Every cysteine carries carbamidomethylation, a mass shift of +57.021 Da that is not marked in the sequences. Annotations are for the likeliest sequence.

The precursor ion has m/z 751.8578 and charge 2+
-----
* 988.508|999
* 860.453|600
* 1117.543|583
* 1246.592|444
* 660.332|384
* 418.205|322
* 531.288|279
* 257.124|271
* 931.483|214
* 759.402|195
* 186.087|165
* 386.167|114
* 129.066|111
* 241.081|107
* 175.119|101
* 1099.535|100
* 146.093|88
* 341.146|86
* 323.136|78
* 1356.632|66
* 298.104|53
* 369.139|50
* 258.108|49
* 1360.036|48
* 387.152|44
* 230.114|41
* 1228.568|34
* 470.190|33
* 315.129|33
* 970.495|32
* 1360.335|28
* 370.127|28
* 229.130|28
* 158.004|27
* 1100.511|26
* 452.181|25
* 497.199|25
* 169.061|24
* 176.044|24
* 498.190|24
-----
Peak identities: 988.508 (y(10)); 860.453 (y(8)); 1117.543 (y(11)); 1246.592 (y(12)); 660.332 (y(6)); 418.205 (y(4)); 531.288 (y(5)); 257.124 (b(3)); 931.483 (y(9)); 759.402 (y(7)); 186.087 (int(GQ)); 386.167 (b(4)); 129.066 (b(2)); 175.119 (y(1)); 1099.535 (y(11)-H2O); 1356.632 (y(13)-H2O); 369.139 (b(4)-NH3); 258.108 (int(QE)); 387.152 (int(QEE)); 230.114 (int(GAT)); 315.129 (int(GQE)); 970.495 (y(10)-H2O); 229.130 (a(3)); 497.199 (b(5)-H2O)
First choice: AGQEEGATVEIGGER 99%
Mods: none
Molecular formula: C60H99N19O26
Theoretical neutral mass: 1501.7009 Da
Mass error: +0.1 ppm
Explained intensity: 88%
Taxon: Sordaria macrospora
Residues the ladder does not order: A1-G2, G12-E14

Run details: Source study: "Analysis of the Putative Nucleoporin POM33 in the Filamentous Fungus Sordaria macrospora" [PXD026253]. Species of origin: Sordaria macrospora. Peptides were produced with trypsin as the protease. Spectra from Q Exactive HF. Fragments with a clear isotope pattern were recalculated as singly charged ions.